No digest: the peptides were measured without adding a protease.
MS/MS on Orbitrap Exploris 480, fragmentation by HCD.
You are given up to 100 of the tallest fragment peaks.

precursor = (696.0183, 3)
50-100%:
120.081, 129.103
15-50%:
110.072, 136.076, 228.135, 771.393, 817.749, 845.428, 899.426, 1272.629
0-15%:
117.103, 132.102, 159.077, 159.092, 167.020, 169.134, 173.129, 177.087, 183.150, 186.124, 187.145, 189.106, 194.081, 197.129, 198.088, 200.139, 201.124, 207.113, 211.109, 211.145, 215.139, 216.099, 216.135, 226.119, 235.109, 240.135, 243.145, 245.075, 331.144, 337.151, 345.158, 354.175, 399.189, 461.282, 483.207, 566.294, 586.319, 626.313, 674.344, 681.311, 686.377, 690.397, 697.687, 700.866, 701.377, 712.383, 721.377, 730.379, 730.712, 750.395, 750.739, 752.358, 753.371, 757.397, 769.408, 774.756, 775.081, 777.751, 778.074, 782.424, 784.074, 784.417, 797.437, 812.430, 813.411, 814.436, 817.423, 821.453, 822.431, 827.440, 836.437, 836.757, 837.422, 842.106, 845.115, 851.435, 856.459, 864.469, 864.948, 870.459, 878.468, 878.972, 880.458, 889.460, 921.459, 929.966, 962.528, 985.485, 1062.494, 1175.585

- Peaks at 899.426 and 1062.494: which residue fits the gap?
  Difference 163.068, in line with tyrosine (Y) (residue mass 163.063).

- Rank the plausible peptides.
  VQCIQNKPLYFADRLYD (99%)

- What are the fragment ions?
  [(120.081, "F immonium"), (136.076, "Y immonium"), (1272.629, "y10"), (228.135, "b2"), (899.426, "y7"), (878.972, "y14^2 isotope"), (752.358, "y6"), (929.966, "y15^2"), (1062.494, "y8"), (878.468, "y14^2"), (211.109, "b2-17"), (813.411, "y13-17^2"), (331.144, "b3"), (345.158, "internal-QCI"), (566.294, "y4"), (700.866, "y11^2"), (200.139, "a2"), (985.485, "y16-17^2"), (814.436, "b7"), (921.459, "y15-17^2"), (1175.585, "y9")]

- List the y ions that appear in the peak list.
  y4, y6, y7, y8, y9, y10, y11, y14 and y15.

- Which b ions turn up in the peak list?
  b2, b3 and b7.

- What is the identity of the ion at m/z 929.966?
  m/z 929.966 is due to y15^2, that is, the last 15 residues (CIQNKPLYFADRLYD), charge 2+.

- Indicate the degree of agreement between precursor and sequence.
  The calculated m/z comes out at 696.0191, for an error of -1.1 ppm.